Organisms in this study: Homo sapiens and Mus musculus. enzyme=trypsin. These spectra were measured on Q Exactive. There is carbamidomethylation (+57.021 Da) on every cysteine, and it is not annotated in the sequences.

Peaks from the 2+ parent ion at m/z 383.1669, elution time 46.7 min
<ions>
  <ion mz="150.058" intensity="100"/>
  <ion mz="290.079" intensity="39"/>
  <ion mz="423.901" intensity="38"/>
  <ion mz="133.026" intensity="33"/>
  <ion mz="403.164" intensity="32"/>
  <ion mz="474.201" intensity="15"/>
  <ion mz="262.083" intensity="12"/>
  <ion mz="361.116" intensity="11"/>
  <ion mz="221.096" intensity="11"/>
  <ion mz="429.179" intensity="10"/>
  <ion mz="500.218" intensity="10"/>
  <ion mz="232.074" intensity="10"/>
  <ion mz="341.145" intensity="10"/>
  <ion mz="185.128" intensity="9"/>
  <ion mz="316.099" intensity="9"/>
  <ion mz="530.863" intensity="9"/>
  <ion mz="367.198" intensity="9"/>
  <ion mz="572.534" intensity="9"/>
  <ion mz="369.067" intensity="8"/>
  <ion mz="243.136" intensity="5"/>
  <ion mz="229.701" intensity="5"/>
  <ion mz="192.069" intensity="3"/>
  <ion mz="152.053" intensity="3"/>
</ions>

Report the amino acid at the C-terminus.
Methionine [M].

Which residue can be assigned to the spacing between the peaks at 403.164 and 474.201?
The gap amounts to 71.037; the matching residue is alanine (A) at residue mass 71.037.

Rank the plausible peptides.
{"CELAAAM": "very strong"}

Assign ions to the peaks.
y1 150.058
internal LA 185.128
y2 221.096
a2 262.083
b2 290.079
b3 403.164
b4 474.201

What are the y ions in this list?
y1 and y2.

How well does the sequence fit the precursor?
Calc. m/z 383.1671, error -0.6 ppm.